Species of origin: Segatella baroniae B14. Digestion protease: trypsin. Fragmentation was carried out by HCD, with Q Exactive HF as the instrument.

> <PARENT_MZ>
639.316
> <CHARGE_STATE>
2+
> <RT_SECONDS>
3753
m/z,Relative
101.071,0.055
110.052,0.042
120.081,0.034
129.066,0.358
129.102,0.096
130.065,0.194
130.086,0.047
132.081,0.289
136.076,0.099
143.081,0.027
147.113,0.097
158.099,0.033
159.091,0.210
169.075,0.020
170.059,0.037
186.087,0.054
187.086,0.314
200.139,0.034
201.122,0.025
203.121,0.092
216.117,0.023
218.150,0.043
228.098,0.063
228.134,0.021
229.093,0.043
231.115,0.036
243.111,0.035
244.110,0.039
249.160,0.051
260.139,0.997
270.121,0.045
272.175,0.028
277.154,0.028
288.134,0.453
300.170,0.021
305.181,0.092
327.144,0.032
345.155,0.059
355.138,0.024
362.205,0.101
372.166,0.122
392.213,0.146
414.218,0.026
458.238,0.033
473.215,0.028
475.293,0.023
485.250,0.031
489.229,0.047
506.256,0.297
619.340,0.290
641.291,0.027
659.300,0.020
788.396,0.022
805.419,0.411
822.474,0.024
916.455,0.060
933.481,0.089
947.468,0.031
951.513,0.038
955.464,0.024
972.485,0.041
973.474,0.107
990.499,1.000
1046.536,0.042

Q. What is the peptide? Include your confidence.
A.
1. TWGQWLNSSAK | 99%

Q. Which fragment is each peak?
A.
mz,ion
101.071,imm Q
129.102,y1-H2O
130.086,y1-NH3
147.113,y1
159.091,imm W
186.087,int GQ
200.139,y2-H2O
201.122,y2-NH3
218.150,y2
228.134,int LN
244.110,int WG
260.139,a2
270.121,b2-H2O
272.175,int WL-CO
288.134,b2
300.170,int WL
305.181,y3
327.144,b3-H2O
345.155,b3
372.166,int WGQ
392.213,y4
458.238,y8-H2O++
473.215,b4
485.250,int GQWL
489.229,y5-NH3
506.256,y5
619.340,y6
788.396,y7-NH3
805.419,y7
916.455,y8-NH3
933.481,y8
972.485,y9-H2O
973.474,y9-NH3
990.499,y9